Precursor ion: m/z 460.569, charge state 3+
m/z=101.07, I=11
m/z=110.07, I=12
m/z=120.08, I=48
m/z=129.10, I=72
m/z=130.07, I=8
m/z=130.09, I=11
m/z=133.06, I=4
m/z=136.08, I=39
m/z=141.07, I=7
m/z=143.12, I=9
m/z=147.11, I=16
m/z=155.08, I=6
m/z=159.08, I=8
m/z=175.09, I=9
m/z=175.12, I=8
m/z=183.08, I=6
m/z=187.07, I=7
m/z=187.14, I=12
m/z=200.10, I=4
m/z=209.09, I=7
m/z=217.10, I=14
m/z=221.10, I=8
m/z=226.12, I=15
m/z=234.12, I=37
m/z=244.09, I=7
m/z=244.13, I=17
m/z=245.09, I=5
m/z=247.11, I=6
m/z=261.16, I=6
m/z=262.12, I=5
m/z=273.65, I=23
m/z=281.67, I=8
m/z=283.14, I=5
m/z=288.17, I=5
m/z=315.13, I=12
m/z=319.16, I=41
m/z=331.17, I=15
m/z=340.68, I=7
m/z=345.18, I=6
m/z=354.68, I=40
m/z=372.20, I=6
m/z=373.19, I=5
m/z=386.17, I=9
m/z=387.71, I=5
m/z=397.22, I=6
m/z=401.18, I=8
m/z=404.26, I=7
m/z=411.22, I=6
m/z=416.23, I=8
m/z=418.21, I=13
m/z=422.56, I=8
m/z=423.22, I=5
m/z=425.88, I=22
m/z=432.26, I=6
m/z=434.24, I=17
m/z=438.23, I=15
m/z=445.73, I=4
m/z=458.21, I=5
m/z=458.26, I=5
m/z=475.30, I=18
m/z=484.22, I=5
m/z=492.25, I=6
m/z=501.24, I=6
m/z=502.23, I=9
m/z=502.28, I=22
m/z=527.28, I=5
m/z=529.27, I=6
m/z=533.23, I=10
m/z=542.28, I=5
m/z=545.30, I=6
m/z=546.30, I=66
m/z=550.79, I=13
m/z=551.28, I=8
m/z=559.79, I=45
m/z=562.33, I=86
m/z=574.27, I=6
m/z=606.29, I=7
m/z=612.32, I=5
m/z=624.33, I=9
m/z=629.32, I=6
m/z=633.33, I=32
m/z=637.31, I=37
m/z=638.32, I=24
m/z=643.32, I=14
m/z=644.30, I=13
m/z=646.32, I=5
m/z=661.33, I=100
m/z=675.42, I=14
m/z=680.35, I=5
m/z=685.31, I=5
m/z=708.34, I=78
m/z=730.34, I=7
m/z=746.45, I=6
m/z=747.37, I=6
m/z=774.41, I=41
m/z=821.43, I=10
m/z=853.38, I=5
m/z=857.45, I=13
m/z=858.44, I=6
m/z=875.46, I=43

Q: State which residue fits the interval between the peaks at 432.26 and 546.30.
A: The residue matching the gap of 114.04 is asparagine (N), residue mass 114.04.

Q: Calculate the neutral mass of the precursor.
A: 1378.685 Da [(m/z − 1.00728) × 3].

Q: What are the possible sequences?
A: NFDKTLN(deam)NREK
Confidence in the match: near certain
Could also be: nothing close

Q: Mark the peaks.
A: y1 (147.11), y3 (432.26), y4 (546.30), y4++ (273.65), y5 (661.33), y5++ (331.17), y6 (774.41), y6++ (387.71), y7 (875.46), y7++ (438.23), y8++ (502.28), y9++ (559.79), y10++ (633.33), y10+++ (422.56), b2 (262.12), b5 (606.29), y1-H2O (129.10), y1-NH3 (130.09), y4-NH3 (529.27), y5-H2O (643.32), y5-NH3 (644.30), y7-H2O (857.45), y7-NH3 (858.44), y9-H2O++ (550.79), y9-NH3++ (551.28), y10-H2O++ (624.33), b2-NH3 (245.09), a2 (234.12), int(DK) (244.13), int(DKT) (345.18), int(DKTL) (458.26), int(FDKT) (492.25), imm(F) (120.08)